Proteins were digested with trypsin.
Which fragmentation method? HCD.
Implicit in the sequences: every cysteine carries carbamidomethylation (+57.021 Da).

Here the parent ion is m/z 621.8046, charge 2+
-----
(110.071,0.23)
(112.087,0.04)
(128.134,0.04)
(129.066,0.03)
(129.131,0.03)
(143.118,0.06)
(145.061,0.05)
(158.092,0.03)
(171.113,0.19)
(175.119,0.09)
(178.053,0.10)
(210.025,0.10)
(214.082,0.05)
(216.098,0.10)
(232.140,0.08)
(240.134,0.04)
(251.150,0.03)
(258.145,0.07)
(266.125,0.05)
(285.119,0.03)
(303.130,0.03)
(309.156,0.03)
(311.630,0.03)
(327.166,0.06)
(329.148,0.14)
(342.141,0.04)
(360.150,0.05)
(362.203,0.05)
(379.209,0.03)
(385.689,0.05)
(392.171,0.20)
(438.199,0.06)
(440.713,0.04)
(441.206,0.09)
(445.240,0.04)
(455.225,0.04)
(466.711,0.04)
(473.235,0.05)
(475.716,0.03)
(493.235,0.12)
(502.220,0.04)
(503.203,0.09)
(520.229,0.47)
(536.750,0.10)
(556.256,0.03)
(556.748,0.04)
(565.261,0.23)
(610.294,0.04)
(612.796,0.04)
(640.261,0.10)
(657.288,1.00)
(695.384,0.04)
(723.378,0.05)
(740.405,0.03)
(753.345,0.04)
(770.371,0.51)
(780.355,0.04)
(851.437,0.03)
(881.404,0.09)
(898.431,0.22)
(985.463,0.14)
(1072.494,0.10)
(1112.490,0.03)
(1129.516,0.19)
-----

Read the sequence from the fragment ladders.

With a charge of 2+, the precursor at m/z 621.8046 amounts to 1241.595 Da as a neutral molecule.

The y series goes from the C-terminus, and its starting value is water plus a proton (19.018):
y1 175.119: +156.101 = R
y2 232.140: +57.021 = G
y3 392.171: +160.031 = C(+57.02)
y4 520.229: +128.058 = Q
y5 657.288: +137.059 = H
y6 770.371: +113.083 = L/I
y7 898.431: +128.060 = Q
y8 985.463: +87.032 = S
y9 1072.494: +87.031 = S
y10 1129.516: +57.022 = G
Interval from the last y ion to the full peptide (MH+): 113.09 = L/I

For the b series, read from the N-terminus and start from a proton (1.007):
b2 171.113: +170.106 = possibly A + V, or G + L/I
b3 258.145: +87.032 = S
b5 473.235: +215.090 = possibly N + T, or Q + S
b7 723.378: +250.143 = possibly H + L/I
b8 851.437: +128.059 = Q
Mass difference, last b ion to MH+ minus H2O: 373.15 = an unresolved gap

The spectrum is assigned to LGSSQLHQCGR, calculated mass 1241.594 Da. The mass differences alone cannot distinguish L from I.

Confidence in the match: 0.99
Fragment ions:
H immonium: 110.07
R-17 immonium: 112.09
a2: 143.12
internal-GS: 145.06
y1-17: 158.09
b2: 171.11
y1: 175.12
internal-SQ: 216.10
y2: 232.14
b3-18: 240.13
internal-LH: 251.15
b3: 258.15
internal-HQ: 266.13
internal-SSQ-18: 285.12
internal-SSQ: 303.13
b4-18: 327.17
y5(2+): 329.15
internal-GSSQ: 360.15
internal-QLH: 379.21
y6(2+): 385.69
y3: 392.17
y7-17(2+): 441.21
a5: 445.24
b5-18: 455.23
b5: 473.24
y8(2+): 493.24
y4-18: 502.22
y4-17: 503.20
y4: 520.23
y9(2+): 536.75
y10-18(2+): 556.26
y10-17(2+): 556.75
y10(2+): 565.26
p-18(2+): 612.80
y5-17: 640.26
y5: 657.29
a7: 695.38
b7: 723.38
y6-17: 753.35
y6: 770.37
b8: 851.44
y7-17: 881.40
y7: 898.43
y8: 985.46
y9: 1072.49
y10-17: 1112.49
y10: 1129.52